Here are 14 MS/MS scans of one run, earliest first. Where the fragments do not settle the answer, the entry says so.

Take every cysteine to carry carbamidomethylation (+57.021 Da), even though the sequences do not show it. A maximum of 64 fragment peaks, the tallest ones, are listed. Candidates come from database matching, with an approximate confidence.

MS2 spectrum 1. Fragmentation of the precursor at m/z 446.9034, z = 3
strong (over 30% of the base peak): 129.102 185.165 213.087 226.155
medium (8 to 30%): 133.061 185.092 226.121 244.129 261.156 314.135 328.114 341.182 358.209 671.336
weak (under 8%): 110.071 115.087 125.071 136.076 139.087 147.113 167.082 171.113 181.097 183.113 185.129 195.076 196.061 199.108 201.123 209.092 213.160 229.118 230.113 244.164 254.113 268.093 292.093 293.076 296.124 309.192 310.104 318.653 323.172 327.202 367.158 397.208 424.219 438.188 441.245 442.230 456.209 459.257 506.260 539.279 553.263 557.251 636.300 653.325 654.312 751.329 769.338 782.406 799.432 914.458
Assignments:
213.087,b2+
553.263,b5+
195.076,b2-H2O+
185.092,a2+
Proposed sequence: DPPDKPTVSQVR
Conf.: low
Next best: NVMKQIAEYNK isolated at M+1 (very low)

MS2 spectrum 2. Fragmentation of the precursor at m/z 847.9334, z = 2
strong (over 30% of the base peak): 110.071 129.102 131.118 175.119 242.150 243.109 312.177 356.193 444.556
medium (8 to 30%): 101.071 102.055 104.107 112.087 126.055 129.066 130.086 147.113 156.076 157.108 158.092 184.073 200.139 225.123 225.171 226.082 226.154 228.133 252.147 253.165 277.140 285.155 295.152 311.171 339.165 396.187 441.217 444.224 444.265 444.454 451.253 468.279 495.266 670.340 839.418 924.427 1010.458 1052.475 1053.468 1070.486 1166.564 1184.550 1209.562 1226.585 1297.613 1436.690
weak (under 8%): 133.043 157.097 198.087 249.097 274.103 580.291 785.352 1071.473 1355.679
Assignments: none made
Proposed sequence: no peptide assigned

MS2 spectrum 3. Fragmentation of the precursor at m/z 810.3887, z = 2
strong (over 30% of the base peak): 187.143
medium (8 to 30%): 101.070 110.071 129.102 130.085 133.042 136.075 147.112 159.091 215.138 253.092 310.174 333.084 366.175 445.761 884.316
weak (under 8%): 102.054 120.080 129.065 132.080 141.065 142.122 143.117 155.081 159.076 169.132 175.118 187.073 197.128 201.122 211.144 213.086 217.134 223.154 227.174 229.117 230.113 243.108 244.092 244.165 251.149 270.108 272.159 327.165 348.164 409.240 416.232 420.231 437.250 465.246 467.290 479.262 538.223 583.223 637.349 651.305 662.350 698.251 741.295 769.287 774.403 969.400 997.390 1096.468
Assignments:
147.112,y1+
310.174,y2+
409.240,y3+
637.349,y5+
774.403,y6+
215.138,b2+
272.159,b3+
129.102,y1-H2O+
130.085,y1-NH3+
197.128,b2-H2O+
187.143,a2+
244.165,a3+
201.122,internal DL-CO
223.154,internal LH-CO
229.117,internal DL
251.149,internal LH
253.092,internal HD
333.084,internal CGD
366.175,internal DLH
465.246,internal HDLV
479.262,internal LHDL
102.054,E immonium
110.071,H immonium
133.042,C(cam) immonium
136.075,Y immonium
Proposed sequence: TIGECGDLHDLVYK
Conf.: very high
Formula: C70H110N18O24S
Mass error: -2.0 ppm
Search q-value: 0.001
Protein: Glutathione S-transferase class-mu 28 kDa isozyme (CSKR_106251, A0A8T1MWE2)

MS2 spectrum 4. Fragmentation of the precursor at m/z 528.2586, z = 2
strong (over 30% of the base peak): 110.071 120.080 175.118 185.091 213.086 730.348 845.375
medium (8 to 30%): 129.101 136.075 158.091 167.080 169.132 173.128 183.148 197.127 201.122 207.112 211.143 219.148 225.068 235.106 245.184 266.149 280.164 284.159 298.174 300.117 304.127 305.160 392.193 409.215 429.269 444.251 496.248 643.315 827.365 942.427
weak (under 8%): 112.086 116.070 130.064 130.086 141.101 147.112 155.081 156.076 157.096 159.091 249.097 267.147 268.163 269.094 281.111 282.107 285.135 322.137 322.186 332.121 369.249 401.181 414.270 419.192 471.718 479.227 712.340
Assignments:
175.118,y1+
322.186,y2+
409.215,y3+
496.248,y4+
643.315,y5+
730.348,y6+
845.375,y7+
942.427,y8+
471.718,y8++
211.143,b2+
158.091,y1-NH3+
305.160,y2-NH3+
392.193,y3-NH3+
479.227,y4-NH3+
712.340,y6-H2O+
827.365,y7-H2O+
183.148,a2+
298.174,a3+
185.091,internal PD-CO
207.112,internal SF-CO
213.086,internal PD
235.106,internal SF
282.107,internal PDS-H2O
300.117,internal PDS
304.127,internal SFS-H2O
322.137,internal SFS
112.086,R-NH3 immonium
120.080,F immonium
Proposed sequence: IPDSFSSFR
Conf.: very high
Formula: C48H70N12O15
Mass error: -5.4 ppm
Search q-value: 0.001

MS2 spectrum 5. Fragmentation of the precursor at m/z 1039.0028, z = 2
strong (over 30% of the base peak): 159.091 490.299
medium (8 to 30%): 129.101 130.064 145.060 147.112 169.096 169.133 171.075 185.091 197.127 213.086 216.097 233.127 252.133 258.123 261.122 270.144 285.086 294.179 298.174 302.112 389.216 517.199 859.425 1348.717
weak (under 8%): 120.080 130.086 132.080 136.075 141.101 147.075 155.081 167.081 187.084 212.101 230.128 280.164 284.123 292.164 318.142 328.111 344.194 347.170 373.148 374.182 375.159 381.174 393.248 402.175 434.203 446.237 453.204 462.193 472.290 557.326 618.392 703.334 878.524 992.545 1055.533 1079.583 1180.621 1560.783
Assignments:
147.112,y1+
294.179,y2+
393.248,y3+
490.299,y4+
618.392,y5+
992.545,y9+
1079.583,y10+
1180.621,y11+
1348.717,y13+
1560.783,y15+
145.060,b2+
216.097,b3+
402.175,b4+
517.199,b5+
129.101,y1-H2O+
130.086,y1-NH3+
472.290,y4-H2O+
374.182,a4+
141.101,internal PA-CO
155.081,internal GP
169.096,internal PA
169.133,internal PV-CO
185.091,internal DP-CO
197.127,internal PV
212.101,internal GGP
213.086,internal DP
230.128,internal AW-CO
233.127,internal PY-CO
252.133,internal PAT-H2O
258.123,internal AW
261.122,internal PY
270.144,internal PAT
284.123,internal DPA
292.164,internal YK
302.112,internal WD
318.142,internal GPY
328.111,internal DPD
344.194,internal PVF
373.148,internal AWD
381.174,internal PDPA
389.216,internal PYK
446.237,internal GPYK
120.080,F immonium
136.075,Y immonium
159.091,W immonium
Proposed sequence: SGAWDPDPATSGGPYKPVFK
Conf.: very high
Formula: C96H137N23O29
Mass error: -2.0 ppm
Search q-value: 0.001

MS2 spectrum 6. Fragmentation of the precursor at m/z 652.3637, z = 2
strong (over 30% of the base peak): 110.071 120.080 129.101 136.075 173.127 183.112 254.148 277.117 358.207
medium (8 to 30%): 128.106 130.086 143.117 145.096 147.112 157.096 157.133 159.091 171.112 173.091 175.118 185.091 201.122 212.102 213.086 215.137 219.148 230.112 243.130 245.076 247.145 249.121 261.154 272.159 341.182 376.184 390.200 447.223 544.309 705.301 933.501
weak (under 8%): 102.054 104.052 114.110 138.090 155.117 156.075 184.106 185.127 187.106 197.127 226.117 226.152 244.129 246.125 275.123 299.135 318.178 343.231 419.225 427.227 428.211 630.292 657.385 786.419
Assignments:
147.112,y1+
261.154,y2+
358.207,y3+
544.309,y5+
657.385,y6+
933.501,y8+
201.122,b2+
272.159,b3+
129.101,y1-H2O+
130.086,y1-NH3+
244.129,y2-NH3+
341.182,y3-NH3+
427.227,y4-H2O+
428.211,y4-NH3+
183.112,b2-H2O+
254.148,b3-H2O+
173.127,a2+
143.117,internal AV-CO
145.096,internal TA-CO
157.096,internal SP-CO
171.112,internal AV
173.091,internal TA
184.106,internal PN-CO
185.091,internal SP
187.106,internal VS
212.102,internal PN
215.137,internal EL-CO
219.148,internal VF-CO
243.130,internal EL
247.145,internal VF
249.121,internal FE-CO
277.117,internal FE
299.135,internal SPN
318.178,internal AVF
376.184,internal VFE
390.200,internal FEL
419.225,internal TAVF
447.223,internal AVFE
102.054,E immonium
120.080,F immonium
Proposed sequence: VTAVFELVSPNK
Conf.: very high
Formula: C60H98N14O18
Mass error: -4.2 ppm
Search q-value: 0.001

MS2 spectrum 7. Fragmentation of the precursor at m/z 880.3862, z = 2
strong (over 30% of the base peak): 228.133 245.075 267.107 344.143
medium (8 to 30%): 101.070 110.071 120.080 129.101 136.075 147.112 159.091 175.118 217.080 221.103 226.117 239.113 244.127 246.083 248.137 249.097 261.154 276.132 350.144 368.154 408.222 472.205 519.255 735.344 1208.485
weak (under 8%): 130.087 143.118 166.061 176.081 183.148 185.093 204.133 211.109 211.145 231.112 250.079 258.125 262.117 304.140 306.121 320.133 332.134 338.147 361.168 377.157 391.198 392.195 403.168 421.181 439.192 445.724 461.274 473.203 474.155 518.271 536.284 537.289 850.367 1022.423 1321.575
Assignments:
175.118,y1+
735.344,y5+
850.367,y6+
1022.423,y8+
1208.485,y9+
1321.575,y10+
267.107,b2+
368.154,b3+
439.192,b4+
392.195,y3-NH3+
249.097,b2-H2O+
350.144,b3-H2O+
421.181,b4-H2O+
239.113,a2+
474.155,internal WGDD
110.071,H immonium
120.080,F immonium
136.075,Y immonium
159.091,W immonium
Proposed sequence: EHTAIWGDDYYSFR
Conf.: very high
Formula: C81H106N20O25
Mass error: -3.4 ppm
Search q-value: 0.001
Protein: Serine/threonine-protein phosphatase cpped1 (CSKR_114231, A0A3R7DG55)

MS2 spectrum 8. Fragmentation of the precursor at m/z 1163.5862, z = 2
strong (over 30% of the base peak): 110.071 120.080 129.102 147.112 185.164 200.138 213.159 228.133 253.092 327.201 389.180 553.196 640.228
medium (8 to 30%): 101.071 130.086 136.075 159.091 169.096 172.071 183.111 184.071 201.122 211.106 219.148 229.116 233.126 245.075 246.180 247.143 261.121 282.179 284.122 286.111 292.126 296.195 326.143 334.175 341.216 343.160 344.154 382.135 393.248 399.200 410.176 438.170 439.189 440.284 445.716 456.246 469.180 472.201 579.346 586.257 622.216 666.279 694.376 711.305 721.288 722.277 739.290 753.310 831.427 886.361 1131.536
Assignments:
147.112,y1+
246.180,y2+
393.248,y3+
579.346,y5+
694.376,y6+
831.427,y7+
1131.536,y10+
213.159,b2+
327.201,b3+
440.284,b4+
129.102,y1-H2O+
130.086,y1-NH3+
185.164,a2+
286.111,internal NGN
334.175,internal SVF
341.216,internal LNL
343.160,internal NLD
382.135,internal EHD
438.170,internal GNEH
439.189,internal HDSV
456.246,internal LNLD
472.201,internal NLDE
110.071,H immonium
120.080,F immonium
Proposed sequence: VLNLDENGNLIGNEHDSVFVK
Conf.: very high
Formula: C101H160N28O35
Mass error: -1.0 ppm
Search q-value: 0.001

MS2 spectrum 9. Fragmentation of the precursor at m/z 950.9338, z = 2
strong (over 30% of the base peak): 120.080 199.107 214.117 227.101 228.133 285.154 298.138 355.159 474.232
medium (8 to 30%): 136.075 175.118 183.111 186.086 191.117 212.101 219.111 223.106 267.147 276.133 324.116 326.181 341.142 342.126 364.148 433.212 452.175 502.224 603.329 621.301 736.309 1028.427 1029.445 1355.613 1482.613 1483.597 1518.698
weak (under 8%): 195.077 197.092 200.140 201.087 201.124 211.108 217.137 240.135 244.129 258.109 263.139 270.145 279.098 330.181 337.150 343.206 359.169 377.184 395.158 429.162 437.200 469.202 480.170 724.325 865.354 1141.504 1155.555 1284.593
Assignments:
175.118,y1+
433.212,y4+
736.309,y7+
865.354,y8+
1028.427,y9+
1141.504,y10+
1482.613,y13+
219.111,b2+
359.169,y3-NH3+
191.117,a2+
120.080,F immonium
136.075,Y immonium
Proposed sequence: AFLSPEDIYESSEGSNR
Conf.: very high
Formula: C81H121N21O32
Mass error: +2.3 ppm
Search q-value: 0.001
Protein: Plastin-2 (CSKR_110003, A0A8T1MQR3)

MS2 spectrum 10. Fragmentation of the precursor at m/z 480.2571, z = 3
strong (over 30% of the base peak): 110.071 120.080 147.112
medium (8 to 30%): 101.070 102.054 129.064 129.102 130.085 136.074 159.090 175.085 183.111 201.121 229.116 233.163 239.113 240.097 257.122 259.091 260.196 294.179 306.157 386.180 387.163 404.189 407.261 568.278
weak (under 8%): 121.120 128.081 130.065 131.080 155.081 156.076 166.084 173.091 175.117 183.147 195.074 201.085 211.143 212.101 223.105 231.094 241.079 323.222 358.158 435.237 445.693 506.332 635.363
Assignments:
147.112,y1+
260.196,y2+
407.261,y3+
506.332,y4+
257.122,b2+
404.189,b3+
129.102,y1-H2O+
130.085,y1-NH3+
239.113,b2-H2O+
240.097,b2-NH3+
386.180,b3-H2O+
387.163,b3-NH3+
101.070,a1+
173.091,internal AE-CO
183.111,internal LS-H2O
201.085,internal AE
201.121,internal LS
229.116,internal EV
231.094,internal EE-CO
241.079,internal EE-H2O
259.091,internal EE
358.158,internal EEV
102.054,E immonium
120.080,F immonium
Proposed sequence: QQFLSAEEVFIK
Conf.: very high
Formula: C67H103N15O20
Mass error: -0.6 ppm
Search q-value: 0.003

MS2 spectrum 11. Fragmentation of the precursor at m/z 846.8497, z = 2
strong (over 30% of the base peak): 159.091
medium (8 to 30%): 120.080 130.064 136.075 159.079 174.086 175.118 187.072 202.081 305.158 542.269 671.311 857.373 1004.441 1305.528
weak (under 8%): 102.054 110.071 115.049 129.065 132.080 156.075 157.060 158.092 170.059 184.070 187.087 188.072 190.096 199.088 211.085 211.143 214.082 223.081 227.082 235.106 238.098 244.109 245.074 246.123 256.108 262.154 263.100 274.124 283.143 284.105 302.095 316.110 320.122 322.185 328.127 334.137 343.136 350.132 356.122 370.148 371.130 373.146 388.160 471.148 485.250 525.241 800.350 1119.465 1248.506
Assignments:
175.118,y1+
322.185,y2+
485.250,y3+
542.269,y4+
671.311,y5+
800.350,y6+
857.373,y7+
1004.441,y8+
1119.465,y9+
1248.506,y10+
1305.528,y11+
202.081,b2+
388.160,b3+
158.092,y1-NH3+
305.158,y2-NH3+
525.241,y4-NH3+
184.070,b2-H2O+
370.148,b3-H2O+
371.130,b3-NH3+
174.086,a2+
187.072,internal GE
235.106,internal DF-CO
245.074,internal ED
263.100,internal DF
302.095,internal GED
316.110,internal GEE
320.122,internal DFG
334.137,internal FGE
350.132,internal EGY
373.146,internal WGE
102.054,E immonium
120.080,F immonium
136.075,Y immonium
159.091,W immonium
Proposed sequence: NSWGEDFGEEGYFR
Conf.: very high
Formula: C76H97N19O26
Mass error: -0.2 ppm
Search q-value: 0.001

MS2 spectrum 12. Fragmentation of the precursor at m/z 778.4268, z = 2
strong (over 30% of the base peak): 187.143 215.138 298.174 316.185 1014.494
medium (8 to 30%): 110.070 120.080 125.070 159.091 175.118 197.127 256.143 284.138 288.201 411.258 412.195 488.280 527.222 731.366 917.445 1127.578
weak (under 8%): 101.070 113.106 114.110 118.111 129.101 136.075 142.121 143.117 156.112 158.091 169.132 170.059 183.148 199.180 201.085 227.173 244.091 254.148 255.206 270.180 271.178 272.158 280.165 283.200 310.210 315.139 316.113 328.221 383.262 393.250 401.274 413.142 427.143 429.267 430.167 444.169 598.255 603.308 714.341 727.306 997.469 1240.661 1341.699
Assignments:
175.118,y1+
288.201,y2+
488.280,y4+
603.308,y5+
731.366,y6+
917.445,y7+
1014.494,y8+
1127.578,y9+
1240.661,y10+
1341.699,y11+
215.138,b2+
316.185,b3+
429.267,b4+
158.091,y1-NH3+
271.178,y2-NH3+
714.341,y6-NH3+
997.469,y8-NH3+
197.127,b2-H2O+
298.174,b3-H2O+
411.258,b4-H2O+
187.143,a2+
401.274,a4+
199.180,internal LL-CO
201.085,internal AE
227.173,internal LL
244.091,internal QD
256.143,internal PW-CO
284.138,internal PW
310.210,internal LTL-H2O
316.113,internal DAE
328.221,internal LTL
412.195,internal PWQ
430.167,internal WQD
444.169,internal QDAE
527.222,internal PWQD
598.255,internal PWQDA
101.070,Q immonium
159.091,W immonium
Proposed sequence: TLTLLPWQDAELR
Conf.: very high
Formula: C71H114N18O21
Mass error: -1.0 ppm
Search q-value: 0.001

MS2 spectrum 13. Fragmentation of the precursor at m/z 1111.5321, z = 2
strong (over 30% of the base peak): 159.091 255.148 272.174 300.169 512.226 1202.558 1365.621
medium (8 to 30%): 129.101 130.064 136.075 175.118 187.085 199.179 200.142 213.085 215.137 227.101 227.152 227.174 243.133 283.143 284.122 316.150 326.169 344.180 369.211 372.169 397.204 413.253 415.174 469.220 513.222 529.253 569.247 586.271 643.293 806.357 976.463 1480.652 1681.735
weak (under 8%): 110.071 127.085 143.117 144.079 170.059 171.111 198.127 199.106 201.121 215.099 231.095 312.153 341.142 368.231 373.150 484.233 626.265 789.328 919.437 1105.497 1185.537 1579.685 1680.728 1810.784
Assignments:
175.118,y1+
529.253,y4+
586.271,y5+
643.293,y6+
806.357,y7+
919.437,y8+
976.463,y9+
1105.497,y10+
1202.558,y11+
1365.621,y12+
1480.652,y13+
300.169,b2+
413.253,b3+
415.174,y3-NH3+
512.226,y4-NH3+
569.247,y5-NH3+
626.265,y6-NH3+
789.328,y7-NH3+
1185.537,y11-NH3+
272.174,a2+
143.117,internal GI-CO
171.111,internal GI
199.106,internal PE-CO
199.179,internal LL-CO
201.121,internal TV
213.085,internal ET-H2O
215.099,internal VD
215.137,internal LE-CO
227.101,internal PE
227.174,internal LL
231.095,internal ET
243.133,internal LE
284.122,internal PEG
316.150,internal TVD
326.169,internal LET-H2O
344.180,internal LET
397.204,internal PEGI
136.075,Y immonium
159.091,W immonium
Proposed sequence: WLLETVDYPEGIYGGPPCR
Conf.: very high
Formula: C102H148N24O30S
Mass error: -0.8 ppm
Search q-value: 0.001

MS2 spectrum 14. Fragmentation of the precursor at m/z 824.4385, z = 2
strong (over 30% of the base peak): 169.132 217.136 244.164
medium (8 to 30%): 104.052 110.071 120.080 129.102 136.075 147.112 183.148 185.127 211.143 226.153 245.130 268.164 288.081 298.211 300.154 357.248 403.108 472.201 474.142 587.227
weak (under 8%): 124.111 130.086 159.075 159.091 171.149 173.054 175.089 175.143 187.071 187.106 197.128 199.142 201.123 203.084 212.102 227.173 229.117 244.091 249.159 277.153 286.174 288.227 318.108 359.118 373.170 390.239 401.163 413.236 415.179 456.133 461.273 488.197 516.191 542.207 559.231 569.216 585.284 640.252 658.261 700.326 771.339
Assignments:
147.112,y1+
244.164,y2+
357.248,y3+
245.130,b2+
129.102,y1-H2O+
130.086,y1-NH3+
226.153,y2-H2O+
217.136,a2+
244.091,internal ADG
288.081,internal DGD
298.211,internal IAL
300.154,internal DIA
359.118,internal ADGD
390.239,internal LLY
401.163,internal GDDI
403.108,internal DGDD
415.179,internal DDIA
461.273,internal ALLY
104.052,M immonium
136.075,Y immonium
Proposed sequence: LMADGDDIALLYLPK
Conf.: high
Formula: C75H122N16O23S
Mass error: +2.1 ppm
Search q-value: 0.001

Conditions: The study covers Rattus norvegicus and Clonorchis sinensis. Proteome characterisation of adult Clonorchis sinensis liver flukes, a carcinogenic parasite, to find excretory-secretory products, tegument proteins and outer surface proteins. Three fractions were each analysed once: 6-h culture supernatant, sequentially extracted tegument, and surface-biotinylated proteins purified by streptavidin. Sample conditions: time: adult stage. The protease used was trypsin. Which instrument? LTQ Orbitrap Elite.